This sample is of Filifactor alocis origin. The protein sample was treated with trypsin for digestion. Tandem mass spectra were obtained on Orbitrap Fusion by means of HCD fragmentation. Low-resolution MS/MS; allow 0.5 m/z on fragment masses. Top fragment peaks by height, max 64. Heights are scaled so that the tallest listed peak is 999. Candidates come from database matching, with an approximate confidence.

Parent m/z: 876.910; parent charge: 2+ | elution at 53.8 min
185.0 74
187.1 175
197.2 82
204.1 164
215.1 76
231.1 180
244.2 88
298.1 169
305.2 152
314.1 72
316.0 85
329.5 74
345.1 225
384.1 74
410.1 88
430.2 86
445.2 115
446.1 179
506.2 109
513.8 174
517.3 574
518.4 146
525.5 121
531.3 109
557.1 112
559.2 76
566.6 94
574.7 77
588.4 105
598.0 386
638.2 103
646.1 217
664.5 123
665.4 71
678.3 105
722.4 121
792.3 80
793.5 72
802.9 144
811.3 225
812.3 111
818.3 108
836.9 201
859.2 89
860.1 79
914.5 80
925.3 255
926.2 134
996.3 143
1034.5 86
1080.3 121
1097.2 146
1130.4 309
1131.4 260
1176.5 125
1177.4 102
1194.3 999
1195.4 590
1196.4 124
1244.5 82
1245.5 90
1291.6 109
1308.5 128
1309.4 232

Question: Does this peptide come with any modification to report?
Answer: Yes. Modification list: oxidation on M11.

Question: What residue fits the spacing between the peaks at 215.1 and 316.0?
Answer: Gap: 100.9 | Match: threonine (T) | Residue mass: 101.0

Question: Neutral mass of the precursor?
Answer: 1751.805 Da; that is (m/z − 1.00728) times 2.

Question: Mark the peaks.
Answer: 204.1: y2 +GK; 305.2: y3 +T; 517.3: y5 +PD; 811.3: y7 +FM[+15.9949]; 925.3: y8 +N; 996.3: y9 +A; 1097.2: y10 +T; 1194.3: y11 +P; 598.0: y11²⁺; 1308.5: y12 +N; 215.1: b2 +IT; 316.0: b3 +T; 445.2: b4 +E; 559.2: b5 +N; 1080.3: y10-NH3; 1176.5: y11-H2O; 1291.6: y12-NH3; 197.2: b2-H2O; 298.1: b3-H2O; 638.2: b6-H2O; 187.1: a2; 531.3: a5; 914.5: a9; 518.4: y5 M+1; 812.3: y7 M+1; 926.2: y8 M+1; 1177.4: y11-H2O M+1; 1195.4: y11 M+1

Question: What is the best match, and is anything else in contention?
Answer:
- ITTENPTANFM[+15.9949]PDTGK (99%)

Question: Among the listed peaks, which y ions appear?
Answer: y2, y3, y5, y7, y8, y9, y10, y11 and y12.

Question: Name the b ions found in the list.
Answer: b2, b3, b4 and b5.

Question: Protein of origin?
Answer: Pyruvate carboxylase (pyc, D6GSB6), residues 350 to 365.